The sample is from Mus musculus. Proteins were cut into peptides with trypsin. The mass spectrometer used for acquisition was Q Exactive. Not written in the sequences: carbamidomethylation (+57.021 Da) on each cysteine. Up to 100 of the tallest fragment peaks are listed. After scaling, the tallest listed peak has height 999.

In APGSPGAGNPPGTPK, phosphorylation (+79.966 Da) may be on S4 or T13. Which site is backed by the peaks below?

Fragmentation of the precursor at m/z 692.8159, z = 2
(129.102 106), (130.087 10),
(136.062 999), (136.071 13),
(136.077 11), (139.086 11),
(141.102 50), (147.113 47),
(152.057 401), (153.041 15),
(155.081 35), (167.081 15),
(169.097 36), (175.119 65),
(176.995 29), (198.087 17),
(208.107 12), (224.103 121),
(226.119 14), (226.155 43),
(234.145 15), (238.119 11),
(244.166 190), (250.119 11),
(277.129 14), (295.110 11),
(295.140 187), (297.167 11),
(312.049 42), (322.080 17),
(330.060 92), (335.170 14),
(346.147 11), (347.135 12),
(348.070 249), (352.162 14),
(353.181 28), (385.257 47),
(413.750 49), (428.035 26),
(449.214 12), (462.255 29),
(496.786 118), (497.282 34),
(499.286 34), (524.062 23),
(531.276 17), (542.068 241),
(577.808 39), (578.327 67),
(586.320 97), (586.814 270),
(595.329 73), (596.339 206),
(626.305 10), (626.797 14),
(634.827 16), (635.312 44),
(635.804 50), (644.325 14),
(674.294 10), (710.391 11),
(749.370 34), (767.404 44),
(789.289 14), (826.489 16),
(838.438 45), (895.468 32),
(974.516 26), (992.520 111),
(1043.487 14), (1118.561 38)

The modification resides on S4; written in full, APGS(+79.97)PGAGNPPGTPK. There is a fit between y6 at 596.339, y9 at 838.438 and y11 at 992.520 and S4, and none between y6 at 596.339, y9 at 838.438 and y11 at 992.520 and T13.

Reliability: 99%
Peak labels:
596.339	y6
244.166	y2
295.140	b4-H3PO4
992.520	y11
129.102	y1-H2O
578.327	y6-H2O
141.102	a2
147.113	y1
838.438	y9
767.404	y8
226.155	y2-H2O
1118.561	y13-H3PO4
169.097	b2
499.286	y5
895.468	y10
353.181	internal-PPGT
974.516	y11-H2O
322.080	internal-PGS(+79.97)
531.276	y12-H3PO4(2+)
226.119	b3
1043.487	b13-H3PO4
789.289	b9
449.214	b6-H3PO4
208.107	b3-H2O
710.391	y7
130.087	y1-NH3